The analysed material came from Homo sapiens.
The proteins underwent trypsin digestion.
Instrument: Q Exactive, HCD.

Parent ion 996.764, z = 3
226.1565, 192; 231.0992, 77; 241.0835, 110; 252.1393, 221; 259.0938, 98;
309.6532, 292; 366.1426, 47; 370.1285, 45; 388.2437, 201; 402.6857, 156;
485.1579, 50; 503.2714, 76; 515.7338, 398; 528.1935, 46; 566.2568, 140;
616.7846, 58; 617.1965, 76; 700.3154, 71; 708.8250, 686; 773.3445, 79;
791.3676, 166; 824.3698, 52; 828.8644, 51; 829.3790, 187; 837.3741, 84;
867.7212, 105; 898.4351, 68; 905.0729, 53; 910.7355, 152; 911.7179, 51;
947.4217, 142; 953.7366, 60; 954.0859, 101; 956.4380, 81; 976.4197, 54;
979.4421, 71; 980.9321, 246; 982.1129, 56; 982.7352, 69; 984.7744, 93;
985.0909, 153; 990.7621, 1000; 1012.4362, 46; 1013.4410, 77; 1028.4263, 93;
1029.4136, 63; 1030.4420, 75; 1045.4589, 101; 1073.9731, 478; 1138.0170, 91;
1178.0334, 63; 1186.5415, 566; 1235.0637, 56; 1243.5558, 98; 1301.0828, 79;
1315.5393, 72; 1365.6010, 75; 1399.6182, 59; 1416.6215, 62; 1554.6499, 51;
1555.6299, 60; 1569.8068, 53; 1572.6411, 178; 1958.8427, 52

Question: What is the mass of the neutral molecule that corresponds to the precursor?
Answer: Neutral mass: 2987.270 Da; formula: (m/z − 1.00728) × 3.

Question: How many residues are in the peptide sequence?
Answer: 27 amino acid residues.

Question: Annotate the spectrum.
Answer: PK internal (226.1565), a2 (231.0992), b2-H2O (241.0835), y4++ (252.1393), b2 (259.0938), y5++ (309.6532), b3-H2O (370.1285), y3 (388.2437), y7++ (402.6857), b4-H2O (485.1579), y4 (503.2714), y9++ (515.7338), PEADD internal (528.1935), y10++ (566.2568), y11++ (616.7846), y13-NH3++ (700.3154), y13++ (708.8250), y14++ (773.3445), y15-NH3++ (828.8644), y15++ (837.3741), y24+++ (867.7212), y25+++ (910.7355), y18++ (980.9321), precursor-H2O+++ (990.7621), y9-H2O (1012.4362), y9-NH3 (1013.4410), b9 (1028.4263), y19++ (1045.4589), y20++ (1073.9731), y21++ (1138.0170), y22-NH3++ (1178.0334), y22++ (1186.5415), y23-NH3++ (1235.0637), y23++ (1243.5558), y24++ (1301.0828), b12 (1315.5393), y25++ (1365.6010), y13-NH3 (1399.6182), y13 (1416.6215), b14-H2O (1554.6499), b14-NH3 (1555.6299), b14 (1572.6411), b18 (1958.8427)

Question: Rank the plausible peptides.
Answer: EEEDNPKGEGTEQEPSTTPEADDDGRR
Est. probability: 99%